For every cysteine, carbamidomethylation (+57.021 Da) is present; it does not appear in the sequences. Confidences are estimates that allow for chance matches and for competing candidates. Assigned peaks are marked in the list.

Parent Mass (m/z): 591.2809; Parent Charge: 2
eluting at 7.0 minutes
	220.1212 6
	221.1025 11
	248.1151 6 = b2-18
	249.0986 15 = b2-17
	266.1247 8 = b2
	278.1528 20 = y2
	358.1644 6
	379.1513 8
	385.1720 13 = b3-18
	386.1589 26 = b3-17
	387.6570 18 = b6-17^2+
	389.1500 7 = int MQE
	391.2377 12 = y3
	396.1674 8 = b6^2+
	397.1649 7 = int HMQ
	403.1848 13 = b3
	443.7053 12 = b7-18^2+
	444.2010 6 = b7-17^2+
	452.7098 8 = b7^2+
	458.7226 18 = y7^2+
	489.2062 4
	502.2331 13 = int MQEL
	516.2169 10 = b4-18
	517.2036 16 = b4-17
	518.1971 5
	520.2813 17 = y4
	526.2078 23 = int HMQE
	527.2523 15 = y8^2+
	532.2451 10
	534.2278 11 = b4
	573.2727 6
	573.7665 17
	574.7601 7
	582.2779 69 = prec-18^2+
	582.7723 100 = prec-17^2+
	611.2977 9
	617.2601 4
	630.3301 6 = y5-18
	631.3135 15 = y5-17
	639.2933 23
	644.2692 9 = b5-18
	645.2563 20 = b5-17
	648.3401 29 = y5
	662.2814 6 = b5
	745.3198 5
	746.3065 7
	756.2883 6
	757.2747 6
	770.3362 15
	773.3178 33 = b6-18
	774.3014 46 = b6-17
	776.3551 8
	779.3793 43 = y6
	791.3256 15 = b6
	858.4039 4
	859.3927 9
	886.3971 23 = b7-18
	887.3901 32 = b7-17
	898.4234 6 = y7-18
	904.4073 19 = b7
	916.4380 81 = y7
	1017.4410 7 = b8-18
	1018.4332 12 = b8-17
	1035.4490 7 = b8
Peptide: QHHMQELMK (99%)
Calculated monoisotopic mass: 1180.5481 Da; Precursor error: -0.7 ppm; Bonds covered: 8 of 8; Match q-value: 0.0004; Precursor neutral mass: 1180.547 Da

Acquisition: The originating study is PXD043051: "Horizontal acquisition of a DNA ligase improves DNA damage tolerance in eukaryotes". The sample comes from Adineta vaga. Enzyme used for proteolysis: trypsin. The mass spectrometer was timsTOF Pro.